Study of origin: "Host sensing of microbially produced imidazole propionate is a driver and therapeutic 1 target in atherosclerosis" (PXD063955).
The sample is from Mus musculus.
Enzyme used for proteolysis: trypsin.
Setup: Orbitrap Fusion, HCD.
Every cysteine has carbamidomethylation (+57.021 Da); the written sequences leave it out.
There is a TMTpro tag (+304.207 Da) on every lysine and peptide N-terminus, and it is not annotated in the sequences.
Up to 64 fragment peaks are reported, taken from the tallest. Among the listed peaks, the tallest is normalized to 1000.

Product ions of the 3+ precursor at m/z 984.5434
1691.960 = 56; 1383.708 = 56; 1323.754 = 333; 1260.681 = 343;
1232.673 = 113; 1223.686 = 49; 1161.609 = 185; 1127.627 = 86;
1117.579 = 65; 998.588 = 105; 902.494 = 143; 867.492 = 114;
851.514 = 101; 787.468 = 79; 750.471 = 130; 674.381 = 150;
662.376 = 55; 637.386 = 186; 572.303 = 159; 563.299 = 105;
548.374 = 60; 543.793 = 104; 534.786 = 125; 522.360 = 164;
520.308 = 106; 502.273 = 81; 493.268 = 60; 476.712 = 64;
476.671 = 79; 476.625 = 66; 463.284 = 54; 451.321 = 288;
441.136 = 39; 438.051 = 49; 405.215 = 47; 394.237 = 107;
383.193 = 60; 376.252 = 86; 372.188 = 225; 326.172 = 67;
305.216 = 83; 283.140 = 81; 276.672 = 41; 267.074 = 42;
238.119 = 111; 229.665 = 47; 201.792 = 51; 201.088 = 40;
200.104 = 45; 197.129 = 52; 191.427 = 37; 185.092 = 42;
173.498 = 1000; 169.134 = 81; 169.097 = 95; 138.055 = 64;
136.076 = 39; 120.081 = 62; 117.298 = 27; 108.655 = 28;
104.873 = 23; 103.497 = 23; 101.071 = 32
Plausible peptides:
- ASGPGLN[Deamidated]TTGVPASLPVEFTIDAK, probability 0.99
Bond coverage: 16 of 23
Species: Mus musculus
Neutral mass: 2950.608 Da
Residues the ladder does not order: P4-G5, T8-G10, P12-L15, P16-V17
Assigned peaks: 120.081 (imm. F) | 169.097 (int. PA) | 169.134 (int. VP-28) | 197.129 (int. VP) | 305.216 (whole tag) | 326.172 (int. PVE) | 376.252 (b1) | 383.193 (int. PGLN[Deamidated]) | 451.321 (y1) | 463.284 (b2) | 520.308 (b3) | 522.360 (y2) | 637.386 (y3) | 662.376 (y9^2) | 674.381 (b5) | 750.471 (y4) | 787.468 (b6) | 851.514 (y5) | 902.494 (b7) | 998.588 (y6) | 1127.627 (y7) | 1161.609 (b10) | 1260.681 (b11) | 1323.754 (y9) | 1691.960 (y13)